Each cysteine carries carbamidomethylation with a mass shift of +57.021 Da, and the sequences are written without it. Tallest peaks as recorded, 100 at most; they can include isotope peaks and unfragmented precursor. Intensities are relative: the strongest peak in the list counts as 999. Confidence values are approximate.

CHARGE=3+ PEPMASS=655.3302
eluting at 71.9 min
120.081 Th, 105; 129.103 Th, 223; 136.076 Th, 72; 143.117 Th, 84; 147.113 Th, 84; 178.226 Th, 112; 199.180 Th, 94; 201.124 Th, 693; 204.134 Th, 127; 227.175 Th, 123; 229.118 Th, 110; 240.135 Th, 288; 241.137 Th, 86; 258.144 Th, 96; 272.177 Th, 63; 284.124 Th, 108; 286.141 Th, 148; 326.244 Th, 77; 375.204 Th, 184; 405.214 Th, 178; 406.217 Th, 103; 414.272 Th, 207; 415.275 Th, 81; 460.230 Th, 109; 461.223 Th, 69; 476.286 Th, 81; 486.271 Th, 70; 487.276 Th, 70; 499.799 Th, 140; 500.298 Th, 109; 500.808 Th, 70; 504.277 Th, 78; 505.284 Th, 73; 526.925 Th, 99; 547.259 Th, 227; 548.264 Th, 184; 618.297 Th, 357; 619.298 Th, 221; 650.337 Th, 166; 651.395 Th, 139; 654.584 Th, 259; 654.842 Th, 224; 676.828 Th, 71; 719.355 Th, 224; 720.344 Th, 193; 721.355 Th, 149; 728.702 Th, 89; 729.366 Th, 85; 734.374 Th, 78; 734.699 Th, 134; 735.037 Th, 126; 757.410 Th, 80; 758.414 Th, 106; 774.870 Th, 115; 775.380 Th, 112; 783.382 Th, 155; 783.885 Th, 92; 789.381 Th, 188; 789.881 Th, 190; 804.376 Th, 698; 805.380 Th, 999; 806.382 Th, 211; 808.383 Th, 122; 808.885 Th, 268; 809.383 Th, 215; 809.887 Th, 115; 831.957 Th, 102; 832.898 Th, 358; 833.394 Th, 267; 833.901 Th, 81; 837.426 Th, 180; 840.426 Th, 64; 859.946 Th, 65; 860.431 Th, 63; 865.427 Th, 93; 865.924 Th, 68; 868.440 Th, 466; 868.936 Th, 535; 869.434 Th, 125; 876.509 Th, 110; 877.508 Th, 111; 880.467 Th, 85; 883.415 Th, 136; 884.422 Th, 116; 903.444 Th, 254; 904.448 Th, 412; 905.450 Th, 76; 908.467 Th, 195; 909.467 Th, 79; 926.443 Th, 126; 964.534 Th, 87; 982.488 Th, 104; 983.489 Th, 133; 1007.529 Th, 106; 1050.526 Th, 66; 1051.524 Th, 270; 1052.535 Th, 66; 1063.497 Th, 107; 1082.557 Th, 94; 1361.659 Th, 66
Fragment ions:
147.11: y1
375.20: y3
926.44: y8
1063.50: y9
719.36: y12^2
783.38: y13^2
868.44: y15^2
229.12: b2
286.14: b3
129.10: y1-H2O
774.87: y13-NH3^2
201.12: a2
258.14: a3
982.49: prec^2
120.08: imm(F)
783.89: y13^2 M+1
868.94: y15^2 M+1
869.43: y15^2 M+2
Best match: DIGLQINFHGDELHPMK (0.99)
PTMs: none; Chemical formula: C87H134N24O26S; Calculated monoisotopic mass: 1962.9622 Da; Precursor error: +3.4 ppm; Backbone bonds with an ion: 8 of 16; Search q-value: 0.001; Neutral mass: 1962.969 Da; Order not fixed by the main ion series: D1-I2, I6-F8, G10-H14, P15-M16
Likely co-fragmented peptide: GSIFVWASGNGGR (2+, m/z 654.33): b4 405.21, y5 460.23, y6 547.26, y7 618.30, y8 804.38, y9 903.44, b9 905.45

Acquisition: Proteolytic enzyme: trypsin. Measured on Orbitrap Fusion Lumos (HCD).